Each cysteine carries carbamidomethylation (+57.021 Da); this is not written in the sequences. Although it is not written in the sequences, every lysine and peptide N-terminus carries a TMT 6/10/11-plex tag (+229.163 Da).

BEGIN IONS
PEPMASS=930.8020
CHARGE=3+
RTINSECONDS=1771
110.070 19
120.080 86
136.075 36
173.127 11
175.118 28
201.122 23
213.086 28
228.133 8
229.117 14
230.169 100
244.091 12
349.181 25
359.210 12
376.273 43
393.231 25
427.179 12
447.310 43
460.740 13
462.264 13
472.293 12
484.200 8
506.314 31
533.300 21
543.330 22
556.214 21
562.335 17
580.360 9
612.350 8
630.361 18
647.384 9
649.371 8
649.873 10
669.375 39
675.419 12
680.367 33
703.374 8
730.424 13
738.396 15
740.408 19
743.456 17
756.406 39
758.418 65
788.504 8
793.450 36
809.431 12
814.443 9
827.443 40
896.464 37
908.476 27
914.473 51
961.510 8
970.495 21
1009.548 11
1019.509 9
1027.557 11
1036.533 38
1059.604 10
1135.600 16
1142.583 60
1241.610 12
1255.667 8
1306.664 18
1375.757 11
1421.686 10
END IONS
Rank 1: YLYSASIDLNDGNVQDIFALSSR
Confidence: confident, 99%
Mods: only the fixed ones | Chemical formula: C121[13C]4H193N30[15N]O41 | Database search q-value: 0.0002 | Order taken from the database: G12-N13
Interpreted peaks: 120.080 [Imm-F], 136.075 [Imm-Y], 173.127 [int(SI-CO)], 175.118 [y1], 201.122 [int(SI)], 228.133 [int(LN)], 229.117 [int(ID)], 230.169 [tag ion], 244.091 [int(QD)], 349.181 [y3], 393.231 [b1], 462.264 [y4], 506.314 [b2], 533.300 [y5], 669.375 [b3], 680.367 [y6], 738.396 [b4-H2O], 756.406 [b4], 793.450 [y7], 809.431 [b5-H2O], 827.443 [b5], 896.464 [b6-H2O], 908.476 [y8], 914.473 [b6], 1009.548 [b7-H2O], 1019.509 [y9-NH3], 1027.557 [b7], 1036.533 [y9], 1135.600 [y10], 1142.583 [b8], 1255.667 [b9], 1306.664 [y12], 1421.686 [y13]
Looks chimeric with: ELASQPDVDGFLVGGASLKPEFVDIINAK, charge 4, m/z 930.02; its peaks: 376.273 [y1], 447.310 [y2], 472.293 [b2], 543.330 [b3], 630.361 [b4], 758.418 [b5], 970.495 [b7], 1241.610 [b10]

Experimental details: enzyme=trypsin. Dissociation method: HCD.